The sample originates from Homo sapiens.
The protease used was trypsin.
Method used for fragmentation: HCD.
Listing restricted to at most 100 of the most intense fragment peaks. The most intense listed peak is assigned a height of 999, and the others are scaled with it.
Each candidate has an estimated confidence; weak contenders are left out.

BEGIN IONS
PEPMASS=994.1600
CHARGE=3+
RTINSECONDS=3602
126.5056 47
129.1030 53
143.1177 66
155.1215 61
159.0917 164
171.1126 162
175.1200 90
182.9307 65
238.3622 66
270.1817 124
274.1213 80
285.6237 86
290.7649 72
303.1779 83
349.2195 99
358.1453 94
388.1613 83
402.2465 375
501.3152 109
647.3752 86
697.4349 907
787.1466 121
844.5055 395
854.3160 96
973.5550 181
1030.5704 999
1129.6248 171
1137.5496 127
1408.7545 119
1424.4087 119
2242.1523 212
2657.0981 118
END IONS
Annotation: 175.1200 = y1; 303.1779 = y2; 402.2465 = y3; 501.3152 = y4; 697.4349 = y6; 349.2195 = y6++; 844.5055 = y7; 973.5550 = y8; 1030.5704 = y9; 171.1126 = b2; 270.1817 = b3; 143.1177 = a2; 274.1213 = internal-SW; 358.1453 = internal-PME; 159.0917 = immonium W
Interpretation: GLVPMEENSIYSSWQEVGEFPVVVQR picked at isotope +1
Assignment confidence: 0.90
Calculated mass: 2978.4484 Da
Share of listed intensity explained: 70%
Cleavages seen: 10 of 25
From protein: Docking protein 3 (DOK3, Q7L591)
Species: Homo sapiens
Observed mass: 2979.458 Da (M+1 peak)